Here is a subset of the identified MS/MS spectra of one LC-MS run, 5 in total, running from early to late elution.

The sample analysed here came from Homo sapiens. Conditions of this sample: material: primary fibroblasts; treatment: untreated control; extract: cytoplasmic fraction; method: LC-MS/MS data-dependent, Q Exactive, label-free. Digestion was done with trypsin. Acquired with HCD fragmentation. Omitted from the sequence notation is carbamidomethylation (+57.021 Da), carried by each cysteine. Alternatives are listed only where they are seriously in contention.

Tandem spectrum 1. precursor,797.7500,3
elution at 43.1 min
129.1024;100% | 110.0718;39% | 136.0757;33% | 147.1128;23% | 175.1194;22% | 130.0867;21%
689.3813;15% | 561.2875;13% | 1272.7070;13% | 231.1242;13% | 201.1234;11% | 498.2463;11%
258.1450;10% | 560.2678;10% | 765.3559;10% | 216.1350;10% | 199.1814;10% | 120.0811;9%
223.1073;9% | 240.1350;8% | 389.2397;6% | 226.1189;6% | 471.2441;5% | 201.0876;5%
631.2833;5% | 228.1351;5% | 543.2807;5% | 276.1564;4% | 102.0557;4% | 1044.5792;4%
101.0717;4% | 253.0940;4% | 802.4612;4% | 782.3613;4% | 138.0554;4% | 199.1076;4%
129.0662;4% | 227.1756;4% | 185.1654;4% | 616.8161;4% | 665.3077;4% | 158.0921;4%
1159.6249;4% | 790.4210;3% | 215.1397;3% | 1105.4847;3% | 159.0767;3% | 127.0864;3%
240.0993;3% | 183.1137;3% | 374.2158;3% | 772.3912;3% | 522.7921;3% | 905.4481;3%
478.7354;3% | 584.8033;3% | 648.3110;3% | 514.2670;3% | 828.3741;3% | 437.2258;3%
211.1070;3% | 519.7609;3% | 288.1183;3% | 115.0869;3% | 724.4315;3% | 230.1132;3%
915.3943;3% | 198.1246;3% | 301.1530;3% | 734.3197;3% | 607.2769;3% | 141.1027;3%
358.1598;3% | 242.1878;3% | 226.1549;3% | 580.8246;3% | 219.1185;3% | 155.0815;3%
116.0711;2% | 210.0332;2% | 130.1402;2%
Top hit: YSKHDM(+15.99)NKVLDLELKGDIEK
Confidence: 99%
Explained intensity: 59%; Protein: Annexin A1 (ANXA1, P04083); Neutral mass: 2390.228 Da; Order not fixed by the main ion series: Y1-D5, M6-V9, L12-E13, G16-D17
Explained peaks: 147.1128 y1+ | 276.1564 y2+ | 389.2397 y3+ | 561.2875 y5+ | 689.3813 y6+ | 802.4612 y7+ | 1044.5792 y9+ | 522.7921 y9++ | 1159.6249 y10+ | 1272.7070 y11+ | 631.2833 b5+ | 560.2678 b9++ | 616.8161 b10++ | 129.1024 y1-H2O+ | 130.0867 y1-NH3+ | 258.1450 y2-H2O+ | 543.2807 y5-H2O+ | 498.2463 b4-H2O+ | 665.3077 b11-H2O++ | 223.1073 a2+ | 301.1530 internal KGD | 358.1598 internal DLE | 471.2441 internal LDLE | 102.0557 imm. E | 110.0718 imm. H | 136.0757 imm. Y

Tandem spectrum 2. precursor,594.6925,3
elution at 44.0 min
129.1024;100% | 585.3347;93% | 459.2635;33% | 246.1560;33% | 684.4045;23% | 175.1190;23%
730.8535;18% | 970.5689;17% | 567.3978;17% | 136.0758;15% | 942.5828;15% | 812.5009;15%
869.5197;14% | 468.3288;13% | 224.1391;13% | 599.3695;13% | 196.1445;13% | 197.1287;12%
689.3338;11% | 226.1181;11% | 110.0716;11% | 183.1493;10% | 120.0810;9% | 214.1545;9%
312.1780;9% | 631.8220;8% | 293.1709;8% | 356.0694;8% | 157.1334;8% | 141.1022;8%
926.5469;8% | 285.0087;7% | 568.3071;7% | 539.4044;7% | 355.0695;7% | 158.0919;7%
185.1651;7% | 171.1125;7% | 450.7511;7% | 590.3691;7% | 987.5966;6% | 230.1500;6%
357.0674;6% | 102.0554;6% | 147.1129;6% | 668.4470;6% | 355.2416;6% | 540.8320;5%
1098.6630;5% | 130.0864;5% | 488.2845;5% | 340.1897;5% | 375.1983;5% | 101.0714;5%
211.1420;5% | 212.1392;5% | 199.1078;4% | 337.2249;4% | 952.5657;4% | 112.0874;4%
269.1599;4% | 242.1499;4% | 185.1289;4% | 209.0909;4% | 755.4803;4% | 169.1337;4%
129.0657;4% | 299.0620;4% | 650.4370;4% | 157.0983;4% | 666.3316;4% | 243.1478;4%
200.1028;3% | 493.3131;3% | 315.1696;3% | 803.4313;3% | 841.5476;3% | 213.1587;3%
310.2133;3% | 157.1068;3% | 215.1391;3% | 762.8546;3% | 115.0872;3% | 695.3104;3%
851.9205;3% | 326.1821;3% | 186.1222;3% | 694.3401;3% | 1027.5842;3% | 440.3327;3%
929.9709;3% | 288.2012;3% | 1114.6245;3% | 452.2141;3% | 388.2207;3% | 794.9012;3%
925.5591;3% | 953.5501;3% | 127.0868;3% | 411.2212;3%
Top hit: RVVLVTSGGTKVPLEAR
Confidence: 99%
Explained intensity: 43%; Protein: Phosphopantothenate--cysteine ligase (PPCS, Q9HAB8); Neutral mass: 1781.056 Da; Order not fixed by the main ion series: R1-V3
Explained peaks: 175.1190 y1+ | 246.1560 y2+ | 375.1983 y3+ | 488.2845 y4+ | 585.3347 y5+ | 293.1709 y5++ | 684.4045 y6+ | 1027.5842 y10+ | 1114.6245 y11+ | 355.2416 b3+ | 468.3288 b4+ | 567.3978 b5+ | 668.4470 b6+ | 755.4803 b7+ | 812.5009 b8+ | 869.5197 b9+ | 970.5689 b10+ | 1098.6630 b11+ | 599.3695 b12++ | 157.1068 y1-H2O+ | 158.0919 y1-NH3+ | 568.3071 y5-NH3+ | 120.0810 b2-NH3++ | 650.4370 b6-H2O+ | 952.5657 b10-H2O+ | 953.5501 b10-NH3+ | 540.8320 b11-H2O++ | 590.3691 b12-H2O++ | 440.3327 a4+ | 539.4044 a5+ | 310.2133 internal VPL | 340.1897 internal PLE | 411.2212 internal PLEA | 102.0554 imm. E | 112.0874 imm. R-NH3

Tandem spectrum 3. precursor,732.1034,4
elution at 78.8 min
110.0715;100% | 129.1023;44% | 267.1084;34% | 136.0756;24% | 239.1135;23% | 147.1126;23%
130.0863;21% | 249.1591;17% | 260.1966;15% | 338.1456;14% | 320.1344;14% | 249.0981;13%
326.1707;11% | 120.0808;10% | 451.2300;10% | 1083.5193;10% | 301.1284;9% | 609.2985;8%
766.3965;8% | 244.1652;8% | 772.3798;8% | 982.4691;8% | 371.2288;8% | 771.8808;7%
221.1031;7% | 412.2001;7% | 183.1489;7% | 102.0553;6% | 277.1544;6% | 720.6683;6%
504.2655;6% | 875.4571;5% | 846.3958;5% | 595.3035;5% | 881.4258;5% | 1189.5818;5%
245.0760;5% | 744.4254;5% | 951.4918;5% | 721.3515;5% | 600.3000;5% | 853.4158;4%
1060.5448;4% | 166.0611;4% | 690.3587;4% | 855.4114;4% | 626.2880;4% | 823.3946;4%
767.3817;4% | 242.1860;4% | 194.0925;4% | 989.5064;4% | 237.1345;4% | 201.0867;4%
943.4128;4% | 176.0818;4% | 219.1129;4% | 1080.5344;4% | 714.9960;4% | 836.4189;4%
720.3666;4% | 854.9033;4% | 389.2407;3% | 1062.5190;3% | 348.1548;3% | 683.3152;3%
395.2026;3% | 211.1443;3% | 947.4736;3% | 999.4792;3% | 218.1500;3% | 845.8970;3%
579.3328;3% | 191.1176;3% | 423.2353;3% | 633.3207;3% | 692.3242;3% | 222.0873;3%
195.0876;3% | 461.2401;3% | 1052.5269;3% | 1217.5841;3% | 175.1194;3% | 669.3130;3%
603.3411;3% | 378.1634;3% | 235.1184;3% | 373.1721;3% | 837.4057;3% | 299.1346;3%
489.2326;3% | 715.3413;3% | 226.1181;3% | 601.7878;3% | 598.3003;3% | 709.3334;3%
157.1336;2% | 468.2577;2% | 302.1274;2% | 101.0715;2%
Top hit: HEALKEN(+0.98)GVTHPIDYHTTDYVDEIK
Confidence: 99%
Explained intensity: 73%; Protein: Synaptic vesicle membrane protein VAT-1 homolog (VAT1, Q99536); Neutral mass: 2924.384 Da; Order not fixed by the main ion series: H1-E2, K5-N7, G8-T10, P12-D14, Y20-V21
Explained peaks: 147.1126 y1+ | 260.1966 y2+ | 389.2407 y3+ | 504.2655 y4+ | 766.3965 y6+ | 881.4258 y7+ | 982.4691 y8+ | 1083.5193 y9+ | 692.3242 y11++ | 854.9033 y14++ | 267.1084 b2+ | 338.1456 b3+ | 451.2300 b4+ | 226.1181 b4++ | 823.3946 b7+ | 412.2001 b7++ | 1080.5344 b10+ | 1217.5841 b11+ | 609.2985 b11++ | 771.8808 b14++ | 853.4158 b15++ | 720.6683 b19+++ | 846.3958 b22+++ | 129.1023 y1-H2O+ | 130.0863 y1-NH3+ | 242.1860 y2-H2O+ | 371.2288 y3-H2O+ | 601.7878 y10-H2O++ | 683.3152 y11-H2O++ | 845.8970 y14-H2O++ | 249.0981 b2-H2O+ | 320.1344 b3-H2O+ | 690.3587 b6-H2O+ | 1062.5190 b10-H2O+ | 239.1135 a2+ | 423.2353 a4+ | 183.1489 internal PI-CO | 201.0867 internal EA | 211.1443 internal PI | 235.1184 internal HP | 245.0760 internal EN(+0.98) | 301.1284 internal YH | 326.1707 internal PID | 373.1721 internal KEN(+0.98) | 378.1634 internal DYV | 395.2026 internal GVTH | 489.2326 internal PIDY | 626.2880 internal PIDYH | 102.0553 imm. E | 110.0715 imm. H | 136.0756 imm. Y | 772.3798 b14++ isotope | 855.4114 y14++ isotope

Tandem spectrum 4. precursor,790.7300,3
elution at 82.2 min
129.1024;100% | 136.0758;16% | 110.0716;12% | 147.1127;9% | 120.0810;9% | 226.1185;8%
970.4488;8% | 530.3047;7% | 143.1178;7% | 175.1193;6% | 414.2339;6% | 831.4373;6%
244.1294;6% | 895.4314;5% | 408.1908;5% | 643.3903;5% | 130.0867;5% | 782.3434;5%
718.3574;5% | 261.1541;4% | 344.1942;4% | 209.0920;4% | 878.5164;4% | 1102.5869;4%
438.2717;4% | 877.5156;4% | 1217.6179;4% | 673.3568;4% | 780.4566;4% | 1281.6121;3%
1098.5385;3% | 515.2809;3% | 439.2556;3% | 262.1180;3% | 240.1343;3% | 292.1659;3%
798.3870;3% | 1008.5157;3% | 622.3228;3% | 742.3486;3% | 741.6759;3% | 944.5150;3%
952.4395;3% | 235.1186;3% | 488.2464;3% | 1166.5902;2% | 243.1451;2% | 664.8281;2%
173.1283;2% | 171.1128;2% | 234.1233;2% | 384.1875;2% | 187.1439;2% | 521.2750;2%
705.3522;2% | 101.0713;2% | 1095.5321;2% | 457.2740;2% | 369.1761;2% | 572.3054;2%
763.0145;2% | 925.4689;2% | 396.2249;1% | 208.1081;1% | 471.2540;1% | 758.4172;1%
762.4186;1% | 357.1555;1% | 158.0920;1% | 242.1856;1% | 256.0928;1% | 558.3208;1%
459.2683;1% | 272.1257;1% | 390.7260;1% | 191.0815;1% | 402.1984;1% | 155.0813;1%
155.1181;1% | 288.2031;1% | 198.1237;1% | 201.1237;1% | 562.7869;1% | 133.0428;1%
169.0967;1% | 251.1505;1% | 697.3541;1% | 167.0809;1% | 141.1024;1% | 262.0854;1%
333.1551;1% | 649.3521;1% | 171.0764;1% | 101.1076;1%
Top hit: KNFATSLYSM(+15.99)IKGDTSGDYKK
Confidence: 90%
Explained intensity: 48%; Protein: Annexin A5 (ANXA5, P08758); Neutral mass: 2369.168 Da; Order not fixed by the main ion series: K1-N2, F3-L7, S9-I11, G13-D14, S16-D18, Y19-K20
Explained peaks: 147.1127 y1+ | 438.2717 y3+ | 697.3541 y6+ | 798.3870 y7+ | 970.4488 y9+ | 1098.5385 y10+ | 243.1451 b2+ | 762.4186 b7+ | 925.4689 b8+ | 129.1024 y1-H2O+ | 130.0867 y1-NH3+ | 895.4314 y8-H2O+ | 952.4395 y9-H2O+ | 226.1185 b2-NH3+ | 101.1076 a1+ | 333.1551 internal NFA | 402.1984 internal KGDT | 414.2339 internal IKGD | 120.0810 imm. F | 136.0758 imm. Y

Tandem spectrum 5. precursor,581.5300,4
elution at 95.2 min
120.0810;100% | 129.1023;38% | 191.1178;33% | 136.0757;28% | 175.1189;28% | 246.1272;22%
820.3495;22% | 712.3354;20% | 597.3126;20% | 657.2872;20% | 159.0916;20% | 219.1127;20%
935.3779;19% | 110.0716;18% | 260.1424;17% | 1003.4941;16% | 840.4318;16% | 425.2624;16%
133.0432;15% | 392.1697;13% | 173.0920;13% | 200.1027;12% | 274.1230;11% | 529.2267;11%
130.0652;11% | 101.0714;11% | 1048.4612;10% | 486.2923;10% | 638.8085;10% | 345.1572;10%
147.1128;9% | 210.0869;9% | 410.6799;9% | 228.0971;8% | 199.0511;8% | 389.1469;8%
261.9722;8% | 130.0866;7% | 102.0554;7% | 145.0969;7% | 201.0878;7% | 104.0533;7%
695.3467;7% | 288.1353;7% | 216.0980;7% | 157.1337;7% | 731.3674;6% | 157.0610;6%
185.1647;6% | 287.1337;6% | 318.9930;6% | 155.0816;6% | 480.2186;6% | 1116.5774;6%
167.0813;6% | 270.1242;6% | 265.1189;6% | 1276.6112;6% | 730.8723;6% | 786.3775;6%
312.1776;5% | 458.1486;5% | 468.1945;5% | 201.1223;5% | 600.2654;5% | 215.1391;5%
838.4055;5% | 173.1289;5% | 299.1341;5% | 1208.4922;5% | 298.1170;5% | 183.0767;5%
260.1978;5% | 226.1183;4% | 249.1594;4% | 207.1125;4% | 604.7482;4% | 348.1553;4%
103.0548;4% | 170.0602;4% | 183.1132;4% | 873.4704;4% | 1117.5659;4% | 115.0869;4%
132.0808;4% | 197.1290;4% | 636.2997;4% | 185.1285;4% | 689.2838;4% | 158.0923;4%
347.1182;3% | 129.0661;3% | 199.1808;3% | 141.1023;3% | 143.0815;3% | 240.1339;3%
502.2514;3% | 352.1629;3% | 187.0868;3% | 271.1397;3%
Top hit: GSTAAQMSQALCLYKDGDIHR isolated at M+1
Confidence: 90%
Explained intensity: 30%; Protein: Serpin B8 (SERPINB8, P50452); Neutral mass: 2322.091 Da (M+1 peak); Order not fixed by the main ion series: G1-Q9, G17-D18
Explained peaks: 175.1189 y1+ | 312.1776 y2+ | 425.2624 y3+ | 597.3126 y5+ | 712.3354 y6+ | 840.4318 y7+ | 1003.4941 y8+ | 502.2514 y8++ | 1116.5774 y9+ | 1276.6112 y10+ | 638.8085 y10++ | 695.3467 y11++ | 730.8723 y12++ | 158.0923 y1-NH3+ | 348.1553 y6-NH3++ | 786.3775 y13-NH3++ | 228.0971 b3-H2O+ | 299.1341 b4-H2O+ | 271.1397 internal AAQ | 287.1337 internal SQA | 345.1572 internal ALC | 101.0714 imm. Q | 104.0533 imm. M | 110.0716 imm. H | 133.0432 imm. C(cam) | 136.0757 imm. Y | 731.3674 y12++ isotope
Looks chimeric with: FAEWCLDYGAHGCR, 3+, precursor 581.24. Ions: 219.1127 b2+ | 392.1697 y3+ | 529.2267 y4+ | 600.2654 y5+ | 657.2872 y6+ | 820.3495 y7+ | 935.3779 y8+ | 1048.4612 y9+ | 1208.4922 y10+